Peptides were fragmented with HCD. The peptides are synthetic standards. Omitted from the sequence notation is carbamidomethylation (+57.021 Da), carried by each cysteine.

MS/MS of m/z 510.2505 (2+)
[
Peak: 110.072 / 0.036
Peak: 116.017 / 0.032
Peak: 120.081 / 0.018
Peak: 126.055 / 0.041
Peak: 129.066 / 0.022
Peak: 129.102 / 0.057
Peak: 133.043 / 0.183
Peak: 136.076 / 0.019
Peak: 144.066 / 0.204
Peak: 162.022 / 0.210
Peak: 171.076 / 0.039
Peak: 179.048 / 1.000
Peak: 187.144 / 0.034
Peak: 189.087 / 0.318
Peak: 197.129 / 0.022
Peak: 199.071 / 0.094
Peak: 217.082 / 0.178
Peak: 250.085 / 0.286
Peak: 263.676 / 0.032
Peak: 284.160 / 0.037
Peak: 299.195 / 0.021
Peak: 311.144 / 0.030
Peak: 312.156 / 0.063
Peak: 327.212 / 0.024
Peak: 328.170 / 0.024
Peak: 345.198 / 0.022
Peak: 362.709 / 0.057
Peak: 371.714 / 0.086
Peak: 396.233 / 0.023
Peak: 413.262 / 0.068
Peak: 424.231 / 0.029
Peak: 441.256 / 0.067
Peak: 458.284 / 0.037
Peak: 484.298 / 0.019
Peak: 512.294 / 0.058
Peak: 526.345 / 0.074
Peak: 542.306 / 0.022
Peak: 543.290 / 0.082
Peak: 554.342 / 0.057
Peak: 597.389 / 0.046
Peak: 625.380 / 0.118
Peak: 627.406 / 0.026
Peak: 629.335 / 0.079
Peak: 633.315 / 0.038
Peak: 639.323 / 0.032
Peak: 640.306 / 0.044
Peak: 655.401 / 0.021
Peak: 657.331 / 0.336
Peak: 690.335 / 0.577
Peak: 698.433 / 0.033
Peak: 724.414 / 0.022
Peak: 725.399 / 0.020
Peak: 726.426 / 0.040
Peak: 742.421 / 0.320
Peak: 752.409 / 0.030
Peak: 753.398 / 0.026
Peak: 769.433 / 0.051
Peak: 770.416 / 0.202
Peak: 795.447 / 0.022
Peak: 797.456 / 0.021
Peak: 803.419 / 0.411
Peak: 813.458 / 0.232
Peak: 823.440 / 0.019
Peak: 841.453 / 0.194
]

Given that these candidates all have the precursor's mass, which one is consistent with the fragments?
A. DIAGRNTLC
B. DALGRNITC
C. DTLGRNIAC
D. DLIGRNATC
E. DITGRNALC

C fits best. Matched b and y ions: 2 for A, 2 for B, 10 for C, 3 for D and 6 for E.

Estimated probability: 0.99
Ions assigned:
133.043 immonium C(cam)
179.048 y1+
189.087 a2+
199.071 b2-H2O+
217.082 b2+
250.085 y2+
312.156 b3-H2O+
327.212 int(LGR)
328.170 int(GRN)
441.256 int(LGRN)
543.290 b5+
629.335 a6+
633.315 y5+
639.323 b6-H2O+
640.306 b6-NH3+
657.331 b6+
690.335 y6+
742.421 a7+
752.409 b7-H2O+
770.416 b7+
803.419 y7+
813.458 a8+
823.440 b8-H2O+
841.453 b8+